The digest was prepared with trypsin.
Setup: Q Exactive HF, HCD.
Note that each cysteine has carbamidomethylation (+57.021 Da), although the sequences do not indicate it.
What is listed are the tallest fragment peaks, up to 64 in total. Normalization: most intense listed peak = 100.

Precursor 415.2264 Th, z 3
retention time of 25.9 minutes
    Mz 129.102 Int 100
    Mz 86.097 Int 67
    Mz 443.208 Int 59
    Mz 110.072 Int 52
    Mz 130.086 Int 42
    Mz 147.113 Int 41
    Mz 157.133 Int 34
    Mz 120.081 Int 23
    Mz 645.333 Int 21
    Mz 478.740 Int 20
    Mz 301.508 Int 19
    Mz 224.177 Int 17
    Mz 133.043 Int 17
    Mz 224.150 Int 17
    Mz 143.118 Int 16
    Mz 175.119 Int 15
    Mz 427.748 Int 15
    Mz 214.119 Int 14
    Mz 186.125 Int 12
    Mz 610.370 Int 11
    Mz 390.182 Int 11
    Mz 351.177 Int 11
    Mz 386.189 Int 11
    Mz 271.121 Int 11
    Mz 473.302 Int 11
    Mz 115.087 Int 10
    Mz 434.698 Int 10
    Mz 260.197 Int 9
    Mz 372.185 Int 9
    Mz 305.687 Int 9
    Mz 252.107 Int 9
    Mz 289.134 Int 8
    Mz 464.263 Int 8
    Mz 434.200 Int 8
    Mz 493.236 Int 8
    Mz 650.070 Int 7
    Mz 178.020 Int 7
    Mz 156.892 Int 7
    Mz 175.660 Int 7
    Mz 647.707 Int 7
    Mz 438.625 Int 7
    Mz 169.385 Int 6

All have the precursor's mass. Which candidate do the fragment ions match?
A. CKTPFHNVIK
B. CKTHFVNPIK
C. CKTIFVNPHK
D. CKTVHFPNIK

It's A: CKTPFHNVIK.

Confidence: 99%
Annotated peaks:
86.097 → imm(L/I)
110.072 → imm(H)
120.081 → imm(F)
129.102 → y1-H2O
130.086 → y1-NH3
133.043 → a1
147.113 → y1
186.125 → int(NV-CO)
214.119 → int(NV)
252.107 → int(HN)
260.197 → y2
271.121 → b2-H2O
289.134 → b2
305.687 → y5²⁺
351.177 → int(HNV)
386.189 → b6²⁺
390.182 → b3
427.748 → y7²⁺
434.200 → b7-H2O²⁺
434.698 → b7-NH3²⁺
443.208 → b7²⁺
464.263 → int(HNVI)
473.302 → y4
610.370 → y5